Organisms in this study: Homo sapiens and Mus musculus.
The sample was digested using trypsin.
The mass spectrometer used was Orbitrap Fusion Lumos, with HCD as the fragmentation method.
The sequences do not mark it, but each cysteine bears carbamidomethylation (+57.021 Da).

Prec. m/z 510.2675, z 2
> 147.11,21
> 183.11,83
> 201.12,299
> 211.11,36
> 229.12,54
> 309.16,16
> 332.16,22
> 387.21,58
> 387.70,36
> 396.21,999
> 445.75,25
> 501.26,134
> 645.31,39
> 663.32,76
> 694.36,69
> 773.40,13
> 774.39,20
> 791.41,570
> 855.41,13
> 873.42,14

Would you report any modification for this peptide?
Modifications to report: none.

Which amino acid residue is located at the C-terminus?
K (lysine).

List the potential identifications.
EVPGNRGYK
How sure: 0.99

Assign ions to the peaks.
396.21 -> y7 2+, 791.41 -> y7, 201.12 -> a2, 501.26 -> prec-H2O 2+, 694.36 -> y6, 229.12 -> b2, 645.31 -> internal-PGNRGY, 211.11 -> b2-H2O, 387.70 -> y7-NH3 2+, 445.75 -> y8 2+, 147.11 -> y1, 774.39 -> y7-NH3, 873.42 -> b8, 855.41 -> b8-H2O

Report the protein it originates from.
Pre-mRNA-splicing factor ISY1 homolog (ISY1, Q9ULR0, Homo sapiens), residues 113 to 121 (other genes whose proteins hold it: 2).